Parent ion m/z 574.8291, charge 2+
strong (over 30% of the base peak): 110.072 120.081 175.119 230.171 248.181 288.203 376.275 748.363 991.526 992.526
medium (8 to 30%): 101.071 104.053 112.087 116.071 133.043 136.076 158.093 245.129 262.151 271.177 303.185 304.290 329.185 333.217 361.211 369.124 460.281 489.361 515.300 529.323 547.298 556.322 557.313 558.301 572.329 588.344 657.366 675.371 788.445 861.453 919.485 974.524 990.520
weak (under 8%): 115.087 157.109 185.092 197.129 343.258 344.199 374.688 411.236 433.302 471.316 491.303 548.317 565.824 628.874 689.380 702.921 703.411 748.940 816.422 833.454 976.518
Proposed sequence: [+229.1629]-MVQC[+57.0215]LLR
Assignment confidence: very strong, 98%
Formula: C46[13C]4H90N13[15N]O12S2; Theoretical neutral mass: 1147.6409 Da; Mass error: +2.4 ppm; Cleavages seen: 6 of 6; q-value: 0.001; Precursor neutral mass: 1147.644 Da
Peak labels: 101.071 = Imm-Q; 104.053 = Imm-M; 112.087 = Imm-R-NH3; 133.043 = Imm-C(cam); 157.109 = y1-H2O; 158.093 = y1-NH3; 175.119 = y1; 230.171 = whole tag; 271.177 = y2-NH3; 288.203 = y2; 333.217 = a1; 361.211 = b1; 460.281 = b2; 565.824 = prec-H2O^2; 588.344 = b3; 689.380 = y5; 748.363 = b4; 788.445 = y6; 833.454 = a5; 861.453 = b5; 974.524 = b6

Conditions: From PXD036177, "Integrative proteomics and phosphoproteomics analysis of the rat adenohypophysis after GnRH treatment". The material is from Rattus norvegicus. The peptides result from digestion with trypsin. MS instrument: Q Exactive HF | fragmentation: HCD.